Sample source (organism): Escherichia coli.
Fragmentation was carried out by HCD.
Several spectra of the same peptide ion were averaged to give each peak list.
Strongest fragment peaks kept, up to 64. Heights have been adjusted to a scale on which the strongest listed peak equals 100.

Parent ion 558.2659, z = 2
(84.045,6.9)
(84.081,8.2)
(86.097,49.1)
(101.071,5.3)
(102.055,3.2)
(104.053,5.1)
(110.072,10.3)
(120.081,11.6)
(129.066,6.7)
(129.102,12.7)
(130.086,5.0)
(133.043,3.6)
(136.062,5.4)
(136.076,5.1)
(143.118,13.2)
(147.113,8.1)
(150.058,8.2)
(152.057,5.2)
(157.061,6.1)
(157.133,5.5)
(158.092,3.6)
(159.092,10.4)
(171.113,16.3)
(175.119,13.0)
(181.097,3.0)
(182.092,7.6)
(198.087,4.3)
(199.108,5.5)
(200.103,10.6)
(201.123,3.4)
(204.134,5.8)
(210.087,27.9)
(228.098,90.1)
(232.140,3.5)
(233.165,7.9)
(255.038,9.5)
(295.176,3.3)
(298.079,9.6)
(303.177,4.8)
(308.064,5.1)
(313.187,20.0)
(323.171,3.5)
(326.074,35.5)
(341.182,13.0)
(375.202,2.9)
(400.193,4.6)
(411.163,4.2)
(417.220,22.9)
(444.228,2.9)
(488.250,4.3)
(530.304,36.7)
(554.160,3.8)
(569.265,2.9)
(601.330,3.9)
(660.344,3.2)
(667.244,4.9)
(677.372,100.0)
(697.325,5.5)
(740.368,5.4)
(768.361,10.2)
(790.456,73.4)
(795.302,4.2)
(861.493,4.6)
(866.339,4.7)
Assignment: SS[Phospho]AIFINAGR (confidence 55%); alternatively S[Phospho]SAIFINAGR (confidence 45%)
Same sequence; the site is what is uncertain.
Protein: Glyoxylate/hydroxypyruvate reductase B (ghrB, P37666) | Species: Escherichia coli
Explained peaks, taking the likeliest candidate:
86.097  imm L/I
101.071  internal-AG-CO
120.081  imm F
129.066  internal-AG
157.061  b2-H3PO4+
158.092  y1-NH3+
175.119  y1+
228.098  b3-H3PO4+
232.140  y2+
255.038  b2+
298.079  a3+
303.177  y3+
308.064  b3-H2O+
326.074  b3+
341.182  b4-H3PO4+
375.202  internal-FIN
400.193  y4-NH3+
417.220  y4+
488.250  b5-H3PO4+
530.304  y5+
601.330  b6-H3PO4+
660.344  y6-NH3+
677.372  y6+
790.456  y7+
861.493  y8+